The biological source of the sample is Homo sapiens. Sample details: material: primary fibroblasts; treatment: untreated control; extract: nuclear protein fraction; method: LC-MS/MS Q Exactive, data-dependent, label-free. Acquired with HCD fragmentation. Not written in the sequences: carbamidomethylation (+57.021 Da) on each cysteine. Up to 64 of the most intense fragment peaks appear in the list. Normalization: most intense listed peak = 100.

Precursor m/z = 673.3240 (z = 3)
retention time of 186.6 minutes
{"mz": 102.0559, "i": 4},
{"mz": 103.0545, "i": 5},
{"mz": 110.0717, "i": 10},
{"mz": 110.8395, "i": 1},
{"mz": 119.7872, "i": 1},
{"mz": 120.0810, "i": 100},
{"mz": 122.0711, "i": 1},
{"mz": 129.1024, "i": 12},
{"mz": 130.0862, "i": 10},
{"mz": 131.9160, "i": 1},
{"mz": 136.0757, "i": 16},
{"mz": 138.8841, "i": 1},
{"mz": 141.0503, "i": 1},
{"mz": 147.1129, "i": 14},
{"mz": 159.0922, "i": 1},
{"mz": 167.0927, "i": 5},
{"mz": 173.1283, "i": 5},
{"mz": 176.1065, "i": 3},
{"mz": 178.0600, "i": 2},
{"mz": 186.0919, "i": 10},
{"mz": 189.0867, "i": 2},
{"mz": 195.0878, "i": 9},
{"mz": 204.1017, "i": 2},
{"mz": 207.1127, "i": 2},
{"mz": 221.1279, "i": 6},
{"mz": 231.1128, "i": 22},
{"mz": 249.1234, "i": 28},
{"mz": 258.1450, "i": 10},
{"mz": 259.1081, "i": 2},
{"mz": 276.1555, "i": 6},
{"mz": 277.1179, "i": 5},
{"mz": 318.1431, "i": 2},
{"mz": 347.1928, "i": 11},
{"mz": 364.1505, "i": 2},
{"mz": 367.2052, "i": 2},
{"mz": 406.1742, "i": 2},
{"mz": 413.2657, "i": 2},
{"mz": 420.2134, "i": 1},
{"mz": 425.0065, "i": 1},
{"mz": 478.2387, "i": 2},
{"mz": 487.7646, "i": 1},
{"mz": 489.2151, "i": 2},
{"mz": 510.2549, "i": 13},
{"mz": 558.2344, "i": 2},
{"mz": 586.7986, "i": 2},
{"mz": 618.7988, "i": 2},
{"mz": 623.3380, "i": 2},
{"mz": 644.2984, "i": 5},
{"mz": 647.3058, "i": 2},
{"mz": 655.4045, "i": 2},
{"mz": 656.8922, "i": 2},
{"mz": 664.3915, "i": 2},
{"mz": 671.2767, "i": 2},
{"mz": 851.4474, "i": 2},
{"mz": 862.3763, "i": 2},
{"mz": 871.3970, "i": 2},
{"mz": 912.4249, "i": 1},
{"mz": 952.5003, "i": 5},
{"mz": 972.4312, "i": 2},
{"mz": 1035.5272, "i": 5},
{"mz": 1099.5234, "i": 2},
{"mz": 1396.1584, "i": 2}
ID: EFFTSIGHM(+15.99)TDLIYAEK
Match probability: 99%
Mods: oxidation on M9 | Monoisotopic mass: 2016.9503 Da | Mass error: -0.1 ppm | Taxon: Homo sapiens
Annotation:
imm F	120.08
a2	249.12
imm Y	136.08
y1	147.11
y4	510.25
y1-H2O	129.10
y3	347.19
y1-NH3	130.09
imm H	110.07
y2-H2O	258.15
internal-GH	195.09
y2	276.16
y8	952.50
internal-GH-CO	167.09
y9-CH4SO	1035.53
b2	277.12
a1	102.06
b2-H2O	259.11
y11++	647.31
y7	851.45
b3-H2O	406.17
y9	1099.52
internal-YAE	364.15
y5	623.34
internal-TS	189.09
y10++	618.80
y10-CH4SO++	586.80